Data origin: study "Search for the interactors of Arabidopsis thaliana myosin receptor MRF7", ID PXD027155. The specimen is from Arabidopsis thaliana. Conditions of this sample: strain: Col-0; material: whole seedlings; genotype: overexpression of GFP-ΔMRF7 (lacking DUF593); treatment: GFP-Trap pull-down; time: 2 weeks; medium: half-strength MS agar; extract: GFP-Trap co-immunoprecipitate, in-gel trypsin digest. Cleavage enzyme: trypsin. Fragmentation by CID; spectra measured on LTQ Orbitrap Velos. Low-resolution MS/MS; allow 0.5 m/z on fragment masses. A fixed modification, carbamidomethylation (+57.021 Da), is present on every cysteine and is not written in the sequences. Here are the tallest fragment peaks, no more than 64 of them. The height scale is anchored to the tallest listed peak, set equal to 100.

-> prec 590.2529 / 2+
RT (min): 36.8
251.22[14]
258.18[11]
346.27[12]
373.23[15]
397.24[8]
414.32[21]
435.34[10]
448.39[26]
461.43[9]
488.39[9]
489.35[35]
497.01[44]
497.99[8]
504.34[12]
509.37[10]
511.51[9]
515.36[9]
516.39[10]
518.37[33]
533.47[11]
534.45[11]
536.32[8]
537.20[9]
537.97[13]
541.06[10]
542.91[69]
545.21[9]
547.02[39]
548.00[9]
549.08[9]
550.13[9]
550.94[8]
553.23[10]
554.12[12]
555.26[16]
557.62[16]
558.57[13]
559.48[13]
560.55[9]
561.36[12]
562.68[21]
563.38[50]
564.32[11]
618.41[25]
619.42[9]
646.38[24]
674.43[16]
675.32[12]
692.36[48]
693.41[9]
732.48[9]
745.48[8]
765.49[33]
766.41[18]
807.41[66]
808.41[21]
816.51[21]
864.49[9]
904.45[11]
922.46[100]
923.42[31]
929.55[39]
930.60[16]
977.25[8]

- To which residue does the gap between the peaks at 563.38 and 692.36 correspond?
  It works out to 128.98, which fits glutamate (E) (residue mass 129.04).

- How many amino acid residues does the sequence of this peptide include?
  10 amino acid residues.

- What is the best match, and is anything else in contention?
  SGLDDEDCIR
How sure: very strong
Lower-ranked matches: none in contention

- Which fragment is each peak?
  b3 at 258.18; b4 at 373.23; y3 at 448.39; b5 at 488.39; y8²⁺ at 518.37; y9²⁺ at 547.02; y4 at 563.38; y4 isotope at 564.32; y5 at 692.36; y5 isotope at 693.41; b7 at 732.48; y6 at 807.41; y6 isotope at 808.41; y7-H2O at 904.45; y7 at 922.46; y7 isotope at 923.42

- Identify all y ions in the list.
  y3, y4, y5, y6, y7, y8 and y9.

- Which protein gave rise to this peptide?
  (thale cress) hypothetical protein (AT9943_LOCUS7539, A0A7G2EAQ3), residues 121 to 130 (not unique: other genes encoding it, 1).

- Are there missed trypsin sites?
  No site was missed.

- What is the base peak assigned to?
  The peak at m/z 922.46 is assigned to y7, which represents the last 7 residues (DDEDCIR), charge 1+.